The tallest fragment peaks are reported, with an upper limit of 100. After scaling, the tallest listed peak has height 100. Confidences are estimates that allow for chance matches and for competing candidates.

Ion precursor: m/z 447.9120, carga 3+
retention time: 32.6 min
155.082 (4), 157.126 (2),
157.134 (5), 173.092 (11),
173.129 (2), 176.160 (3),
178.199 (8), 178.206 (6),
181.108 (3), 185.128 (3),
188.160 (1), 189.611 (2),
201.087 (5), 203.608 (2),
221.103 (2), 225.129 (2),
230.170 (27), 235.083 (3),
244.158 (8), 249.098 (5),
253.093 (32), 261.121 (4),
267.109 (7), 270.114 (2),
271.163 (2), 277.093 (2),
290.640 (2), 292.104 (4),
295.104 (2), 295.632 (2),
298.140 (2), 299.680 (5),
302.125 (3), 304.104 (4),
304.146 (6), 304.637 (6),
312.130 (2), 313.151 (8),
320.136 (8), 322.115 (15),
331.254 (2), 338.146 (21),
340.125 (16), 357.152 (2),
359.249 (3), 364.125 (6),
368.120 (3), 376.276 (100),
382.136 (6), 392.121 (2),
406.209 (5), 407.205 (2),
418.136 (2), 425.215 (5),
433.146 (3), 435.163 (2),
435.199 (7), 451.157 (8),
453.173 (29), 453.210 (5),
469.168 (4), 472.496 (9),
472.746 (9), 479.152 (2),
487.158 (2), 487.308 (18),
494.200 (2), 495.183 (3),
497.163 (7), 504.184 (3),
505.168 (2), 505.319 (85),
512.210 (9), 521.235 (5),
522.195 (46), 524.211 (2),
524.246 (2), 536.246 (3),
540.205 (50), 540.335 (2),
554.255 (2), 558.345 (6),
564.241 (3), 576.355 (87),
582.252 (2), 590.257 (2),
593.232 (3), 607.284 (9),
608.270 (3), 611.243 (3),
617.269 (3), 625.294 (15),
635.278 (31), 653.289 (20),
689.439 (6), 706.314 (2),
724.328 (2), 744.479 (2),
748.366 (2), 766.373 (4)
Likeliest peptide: AEHDSILAEK[+229.1629] 99%
Modifications: a TMT 6/10/11-plex tag on K10
Bond coverage: 8 of 9
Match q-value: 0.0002
From protein: Threonine--tRNA ligase 1, cytoplasmic (Tars1, Q9D0R2)
Residues: 65-74
Protein's organism: Mus musculus
Interpreted peaks: 376.28: y1; 505.32: y2; 576.36: y3; 689.44: y4; 201.09: b2; 338.15: b3; 453.17: b4; 540.21: b5; 653.29: b6; 766.37: b7; 359.25: y1-NH3; 487.31: y2-H2O; 244.16: y2-H2O++; 558.35: y3-H2O; 320.14: b3-H2O; 435.16: b4-H2O; 522.20: b5-H2O; 635.28: b6-H2O; 748.37: b7-H2O; 173.09: a2; 512.21: a5; 625.29: a6; 157.13: int(LA-CO); 185.13: int(LA); 249.10: int(EH-H2O); 253.09: int(HD); 267.11: int(EH); 322.12: int(HDS-H2O); 340.13: int(HDS); 364.13: int(EHD-H2O); 382.14: int(EHD); 453.21: int(HDSI); 469.17: int(EHDS); 230.17: whole tag

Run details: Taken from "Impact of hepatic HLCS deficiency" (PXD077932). The sample was obtained from Mus musculus. Sample conditions: run type: fraction series; material: liver; genotype: Hlcs floxed; time: 24 h fasted; tmt mix: eGFP-injected control and iCre-injected Hlcs liver knockout; fraction: 4. The proteins underwent trypsin digestion. Acquisition: HCD on Orbitrap Fusion Lumos.